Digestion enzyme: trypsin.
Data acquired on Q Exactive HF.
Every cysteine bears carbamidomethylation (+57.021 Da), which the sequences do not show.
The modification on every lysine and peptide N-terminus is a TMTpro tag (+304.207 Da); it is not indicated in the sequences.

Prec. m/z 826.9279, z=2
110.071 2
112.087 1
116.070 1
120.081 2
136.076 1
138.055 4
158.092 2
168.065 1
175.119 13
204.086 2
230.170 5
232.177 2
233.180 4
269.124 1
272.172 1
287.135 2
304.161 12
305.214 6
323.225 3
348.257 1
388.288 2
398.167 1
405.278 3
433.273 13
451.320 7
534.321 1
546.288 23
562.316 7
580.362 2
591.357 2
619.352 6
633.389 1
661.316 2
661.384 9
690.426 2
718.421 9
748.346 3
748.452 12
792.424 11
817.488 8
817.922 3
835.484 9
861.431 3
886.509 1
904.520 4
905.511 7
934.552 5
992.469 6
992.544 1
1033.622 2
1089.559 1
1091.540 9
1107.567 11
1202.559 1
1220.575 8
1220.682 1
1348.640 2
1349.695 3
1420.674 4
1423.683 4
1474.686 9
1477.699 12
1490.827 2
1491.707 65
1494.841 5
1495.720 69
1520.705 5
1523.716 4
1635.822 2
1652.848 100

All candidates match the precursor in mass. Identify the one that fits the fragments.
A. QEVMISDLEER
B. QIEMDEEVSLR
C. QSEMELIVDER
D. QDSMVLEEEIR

Option A: QEVMISDLEER. b and y ions matched: 17 for A, 3 for B, 5 for C and 5 for D.

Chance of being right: 0.99
Ion assignments: 1652.85 [parent] | 546.29 [y4] | 175.12 [y1] | 433.27 [b1] | 304.16 [y2] | 1107.57 [b7] | 792.42 [b4] | 661.38 [b3] | 1091.54 [y9] | 1220.58 [y10] | 905.51 [b5] | 562.32 [b2] | 992.47 [y8] | 305.21 [whole tag] | 405.28 [a1] | 1349.70 [b9] | 748.35 [y6] | 861.43 [y7] | 817.92 [parent-H2O²⁺] | 661.32 [y5] | 158.09 [y1-NH3] | 287.14 [y2-NH3] | 633.39 [a3] | 534.32 [a2] | 112.09 [imm R-NH3] | 992.54 [b6] | 1089.56 [b7-H2O]